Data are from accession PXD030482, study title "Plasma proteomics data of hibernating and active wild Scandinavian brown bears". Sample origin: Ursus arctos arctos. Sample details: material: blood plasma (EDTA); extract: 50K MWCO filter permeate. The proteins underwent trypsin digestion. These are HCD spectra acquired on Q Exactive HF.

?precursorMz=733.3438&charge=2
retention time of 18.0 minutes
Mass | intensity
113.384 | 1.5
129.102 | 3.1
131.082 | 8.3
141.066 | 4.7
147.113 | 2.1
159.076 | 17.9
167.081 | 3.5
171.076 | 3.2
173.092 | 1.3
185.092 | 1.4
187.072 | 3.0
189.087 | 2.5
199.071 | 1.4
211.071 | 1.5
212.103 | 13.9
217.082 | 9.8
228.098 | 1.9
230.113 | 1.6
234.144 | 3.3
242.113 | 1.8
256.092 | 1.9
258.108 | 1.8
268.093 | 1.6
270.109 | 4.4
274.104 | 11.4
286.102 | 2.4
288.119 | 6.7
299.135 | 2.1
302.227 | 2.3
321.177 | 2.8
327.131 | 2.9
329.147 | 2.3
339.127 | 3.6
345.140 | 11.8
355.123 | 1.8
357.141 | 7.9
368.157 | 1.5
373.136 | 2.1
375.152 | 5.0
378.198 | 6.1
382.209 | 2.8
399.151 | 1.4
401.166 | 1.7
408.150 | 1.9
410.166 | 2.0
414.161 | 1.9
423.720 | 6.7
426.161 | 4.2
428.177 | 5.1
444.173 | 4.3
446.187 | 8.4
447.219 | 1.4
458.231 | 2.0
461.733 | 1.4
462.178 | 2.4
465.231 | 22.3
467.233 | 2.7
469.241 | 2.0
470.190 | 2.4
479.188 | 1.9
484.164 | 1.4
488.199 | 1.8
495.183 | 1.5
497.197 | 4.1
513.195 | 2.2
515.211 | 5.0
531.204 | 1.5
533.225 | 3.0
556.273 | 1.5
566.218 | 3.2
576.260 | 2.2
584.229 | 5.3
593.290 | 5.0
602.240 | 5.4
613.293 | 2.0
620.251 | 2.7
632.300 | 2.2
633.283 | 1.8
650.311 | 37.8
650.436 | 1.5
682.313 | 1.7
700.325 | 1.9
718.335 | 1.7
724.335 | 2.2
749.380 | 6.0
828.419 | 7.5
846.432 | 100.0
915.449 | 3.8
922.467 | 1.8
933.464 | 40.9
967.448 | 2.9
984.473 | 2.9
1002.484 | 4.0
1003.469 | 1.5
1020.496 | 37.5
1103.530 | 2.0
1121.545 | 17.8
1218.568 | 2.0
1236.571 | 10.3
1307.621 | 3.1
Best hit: ASADTSSPVGQSGSSK - near certain, 99%
Mods: none; Formula: C57H96N18O27; Intensity explained: 82%; Bonds covered: 14 of 15; Precursor neutral mass: 1464.673 Da; Order not shown by the fragments: A1-S2
Marked peaks:
* 129.102 = y1-H2O
* 131.082 = a2
* 141.066 = b2-H2O
* 147.113 = y1
* 159.076 = b2
* 167.081 = SP-H2O internal
* 171.076 = TS-H2O internal
* 185.092 = SP internal
* 187.072 = AD internal
* 189.087 = TS internal
* 199.071 = DT-H2O internal
* 212.103 = b3-H2O
* 217.082 = DT internal
* 230.113 = b3
* 234.144 = y2
* 256.092 = SAD-H2O internal
* 270.109 = ADT-H2O internal
* 274.104 = SAD internal
* 288.119 = ADT internal
* 321.177 = y3
* 327.131 = b4-H2O
* 345.140 = b4
* 375.152 = SADT internal
* 378.198 = y4
* 382.209 = PVGQ internal
* 423.720 = y9^2
* 428.177 = b5-H2O
* 446.187 = b5
* 447.219 = y5-H2O
* 458.231 = y10-H2O^2
* 465.231 = y5
* 467.233 = y10^2
* 469.241 = PVGQS internal
* 515.211 = b6-H2O
* 533.225 = b6
* 576.260 = y6-NH3
* 593.290 = y6
* 602.240 = b7-H2O
* 620.251 = b7
* 632.300 = y7-H2O
* 633.283 = y7-NH3
* 650.311 = y7
* 724.335 = parent-H2O^2
* 749.380 = y8
* 828.419 = y9-H2O
* 846.432 = y9
* 915.449 = y10-H2O
* 933.464 = y10
* 1002.484 = y11-H2O
* 1003.469 = y11-NH3
* 1020.496 = y11
* 1103.530 = y12-H2O
* 1121.545 = y12
* 1218.568 = y13-H2O
* 1236.571 = y13